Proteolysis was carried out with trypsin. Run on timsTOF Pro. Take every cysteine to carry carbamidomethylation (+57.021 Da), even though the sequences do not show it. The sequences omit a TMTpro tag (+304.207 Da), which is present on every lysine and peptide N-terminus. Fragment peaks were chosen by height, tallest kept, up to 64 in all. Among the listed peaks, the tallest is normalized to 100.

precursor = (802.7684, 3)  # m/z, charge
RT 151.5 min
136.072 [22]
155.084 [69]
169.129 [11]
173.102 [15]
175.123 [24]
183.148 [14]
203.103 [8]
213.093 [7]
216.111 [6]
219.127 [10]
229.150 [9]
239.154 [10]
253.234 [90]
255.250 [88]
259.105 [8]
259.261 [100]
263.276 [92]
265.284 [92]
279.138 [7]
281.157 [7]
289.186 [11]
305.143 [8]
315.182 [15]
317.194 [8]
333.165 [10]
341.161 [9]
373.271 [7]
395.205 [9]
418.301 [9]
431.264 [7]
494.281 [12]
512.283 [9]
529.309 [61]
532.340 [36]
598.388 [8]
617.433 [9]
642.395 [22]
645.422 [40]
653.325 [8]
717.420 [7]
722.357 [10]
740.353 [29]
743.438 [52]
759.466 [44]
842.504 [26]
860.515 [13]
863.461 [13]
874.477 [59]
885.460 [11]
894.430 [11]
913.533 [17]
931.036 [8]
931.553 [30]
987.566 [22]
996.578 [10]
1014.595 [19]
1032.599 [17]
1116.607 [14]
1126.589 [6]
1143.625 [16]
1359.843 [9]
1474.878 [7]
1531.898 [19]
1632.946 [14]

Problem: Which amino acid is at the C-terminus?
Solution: Arginine (R)

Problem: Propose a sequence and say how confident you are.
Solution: {"LNINTATEEELMTLPGVTR": "confident, 99%"}

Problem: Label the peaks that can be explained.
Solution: 418.30 = b1; 494.28 = y9 2+; 512.28 = y5-NH3; 529.31 = y5; 532.34 = b2; 617.43 = a3; 642.40 = y6; 645.42 = b3; 743.44 = y7; 759.47 = b4; 842.50 = b5-H2O; 860.52 = b5; 874.48 = y8; 913.53 = b6-H2O; 931.55 = b6; 987.57 = y9; 1014.60 = b7-H2O; 1032.60 = b7; 1116.61 = y10; 1143.63 = b8-H2O

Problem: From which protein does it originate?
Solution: Endonuclease/exonuclease/phosphatase family domain-containing protein 1 (Eepd1, G3HTJ3), residues 40 to 58; the same sequence is also encoded elsewhere (other genes: 1).